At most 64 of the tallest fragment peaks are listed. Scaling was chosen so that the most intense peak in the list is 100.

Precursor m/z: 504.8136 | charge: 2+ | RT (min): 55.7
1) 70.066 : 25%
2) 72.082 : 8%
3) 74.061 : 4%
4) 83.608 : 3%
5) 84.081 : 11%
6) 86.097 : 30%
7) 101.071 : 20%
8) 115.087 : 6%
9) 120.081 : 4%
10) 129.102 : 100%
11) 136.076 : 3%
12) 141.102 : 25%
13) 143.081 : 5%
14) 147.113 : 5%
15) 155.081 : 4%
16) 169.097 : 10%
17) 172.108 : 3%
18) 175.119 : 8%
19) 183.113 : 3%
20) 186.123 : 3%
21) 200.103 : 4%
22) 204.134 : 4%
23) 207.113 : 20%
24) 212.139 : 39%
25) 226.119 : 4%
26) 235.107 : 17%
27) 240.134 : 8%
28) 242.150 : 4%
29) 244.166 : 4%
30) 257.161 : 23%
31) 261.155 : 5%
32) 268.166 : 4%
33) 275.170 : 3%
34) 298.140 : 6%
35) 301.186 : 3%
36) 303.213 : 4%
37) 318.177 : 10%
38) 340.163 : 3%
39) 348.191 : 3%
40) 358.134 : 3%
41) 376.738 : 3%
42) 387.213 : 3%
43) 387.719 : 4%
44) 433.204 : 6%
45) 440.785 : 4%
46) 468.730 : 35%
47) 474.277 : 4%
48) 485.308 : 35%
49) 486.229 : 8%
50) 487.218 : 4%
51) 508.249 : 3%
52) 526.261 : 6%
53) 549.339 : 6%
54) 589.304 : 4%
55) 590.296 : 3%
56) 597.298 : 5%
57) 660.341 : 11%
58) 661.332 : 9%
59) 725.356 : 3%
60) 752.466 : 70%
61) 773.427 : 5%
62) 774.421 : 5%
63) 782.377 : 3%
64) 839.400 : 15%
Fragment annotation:
mz,ion
147.113,y1 +K
204.134,y2 +G
275.170,y3 +A
485.308,y5 +PL
752.466,y8 +PAV
376.738,y8²⁺
440.785,y9²⁺ +K
257.161,b2 +(+57.02)-AK
129.102,y1-H2O
186.123,y2-H2O
240.134,b2-NH3
101.071,a1
242.150,internal LAG
268.166,internal PAV
549.339,internal PAVPLA
70.066,imm P
72.082,imm V
84.081,imm K-NH3
86.097,imm L/I
Sequence: (+57.02)-AKPAVPLAGK
Assignment confidence: leaning
Also possible: AK(+57.02)PAVPLAGK (doubtful)
Measured neutral mass: 1007.613 Da

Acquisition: Recorded for this sample: organism: Synechococcus; treatment: uninfected. Digestion enzyme: trypsin. Acquired on Q Exactive with HCD.